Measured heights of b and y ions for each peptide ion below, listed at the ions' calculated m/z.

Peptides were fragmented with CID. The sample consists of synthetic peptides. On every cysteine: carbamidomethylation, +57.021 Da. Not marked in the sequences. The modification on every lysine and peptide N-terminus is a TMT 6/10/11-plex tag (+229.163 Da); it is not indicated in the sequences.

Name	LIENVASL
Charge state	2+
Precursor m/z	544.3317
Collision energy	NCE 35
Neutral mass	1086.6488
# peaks
m/z=219.134, height=0.44, ion=y2 / m/z=290.171, height=0.17, ion=y3 / m/z=389.239, height=0.03, ion=y4
m/z=456.338, height=0.06, ion=b2 / m/z=503.282, height=0.03, ion=y5 / m/z=585.381, height=0.03, ion=b3
m/z=699.424, height=0.11, ion=b4 / m/z=798.492, height=0.50, ion=b5 / m/z=869.529, height=1.00, ion=b6
m/z=956.561, height=0.08, ion=b7

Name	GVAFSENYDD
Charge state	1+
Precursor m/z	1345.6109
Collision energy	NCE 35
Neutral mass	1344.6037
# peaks
m/z=386.260, height=0.05, ion=b2 / m/z=457.297, height=0.15, ion=b3 / m/z=604.366, height=0.22, ion=b4
m/z=691.398, height=0.15, ion=b5 / m/z=820.440, height=0.27, ion=b6 / m/z=889.321, height=0.02, ion=y7
m/z=934.483, height=0.40, ion=b7 / m/z=1097.547, height=0.32, ion=b8 / m/z=1212.573, height=1.00, ion=b9

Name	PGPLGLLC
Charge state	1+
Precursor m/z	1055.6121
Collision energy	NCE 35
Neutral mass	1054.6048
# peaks
m/z=384.244, height=0.06, ion=b2 / m/z=481.297, height=0.02, ion=b3 / m/z=594.381, height=0.15, ion=b4
m/z=651.403, height=0.26, ion=b5 / m/z=672.375, height=0.03, ion=y6 / m/z=729.396, height=0.01, ion=y7
m/z=764.487, height=0.69, ion=b6 / m/z=877.571, height=1.00, ion=b7